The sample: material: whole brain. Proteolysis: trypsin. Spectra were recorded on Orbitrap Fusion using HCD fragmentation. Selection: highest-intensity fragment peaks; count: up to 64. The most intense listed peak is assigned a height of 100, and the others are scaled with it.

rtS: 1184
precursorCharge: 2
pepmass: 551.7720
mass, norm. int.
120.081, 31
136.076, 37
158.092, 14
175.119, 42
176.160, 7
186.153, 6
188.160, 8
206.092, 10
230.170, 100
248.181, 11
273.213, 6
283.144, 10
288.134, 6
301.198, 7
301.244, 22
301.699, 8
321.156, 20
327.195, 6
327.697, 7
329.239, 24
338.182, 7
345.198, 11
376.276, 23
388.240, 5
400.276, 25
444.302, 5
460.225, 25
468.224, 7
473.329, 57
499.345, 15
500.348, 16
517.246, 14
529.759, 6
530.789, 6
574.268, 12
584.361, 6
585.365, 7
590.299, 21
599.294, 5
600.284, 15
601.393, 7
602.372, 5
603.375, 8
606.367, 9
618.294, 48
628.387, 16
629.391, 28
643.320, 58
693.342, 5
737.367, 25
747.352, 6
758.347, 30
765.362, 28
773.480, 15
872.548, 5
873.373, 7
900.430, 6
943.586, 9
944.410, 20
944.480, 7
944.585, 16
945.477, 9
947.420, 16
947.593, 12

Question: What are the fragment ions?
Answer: Imm-F 120.081; Imm-Y 136.076; y1-NH3 158.092; y1 175.119; intact tag 230.170; y2-NH3 321.156; y2 338.182; b1 345.198; b2 460.225; y3-NH3 468.224; b3 517.246; a4 590.299; b4-H2O 600.284; b4 618.294; y5 643.320; a5 737.367; b5-H2O 747.352; y6 758.347; b5 765.362

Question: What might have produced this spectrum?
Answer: (+229.16)-DDGTFYR, 99%